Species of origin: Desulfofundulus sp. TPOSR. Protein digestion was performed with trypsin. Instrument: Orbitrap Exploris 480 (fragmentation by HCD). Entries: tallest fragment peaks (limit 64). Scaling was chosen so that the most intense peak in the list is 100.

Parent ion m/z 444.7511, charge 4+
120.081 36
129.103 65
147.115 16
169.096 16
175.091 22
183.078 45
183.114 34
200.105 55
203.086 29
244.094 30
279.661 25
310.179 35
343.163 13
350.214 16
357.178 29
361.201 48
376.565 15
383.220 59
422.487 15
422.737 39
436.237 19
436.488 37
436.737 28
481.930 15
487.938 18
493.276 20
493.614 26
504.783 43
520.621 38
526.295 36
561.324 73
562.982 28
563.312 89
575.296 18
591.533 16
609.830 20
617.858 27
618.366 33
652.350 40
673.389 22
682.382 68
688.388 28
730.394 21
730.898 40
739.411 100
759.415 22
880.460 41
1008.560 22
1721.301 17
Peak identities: 129.103 -> y1-H2O | 147.115 -> y1 | 183.078 -> b2-NH3 | 200.105 -> b2 | 244.094 -> internal NE | 310.179 -> y2 | 343.163 -> internal VNE | 357.178 -> internal NEI | 383.220 -> y6 2+ | 493.276 -> y12 3+ | 493.614 -> y12 3+ M+1 | 504.783 -> y8 2+ | 526.295 -> y13 3+ | 561.324 -> y9 2+ | 652.350 -> y5 | 673.389 -> y11-H2O 2+ | 682.382 -> y11 2+ | 730.898 -> y12-NH3 2+ | 739.411 -> y12 2+ | 880.460 -> y7 | 1008.560 -> y8
Hits: {"AQVNEILKDIGREYK": "99%"}
Mods: none; Monoisotopic mass: 1774.9577 Da; Precursor mass error: +9.9 ppm; Cleavages seen: 10 of 14; Stretches of unproven order: A1-Q2, E5-I6, G11-E13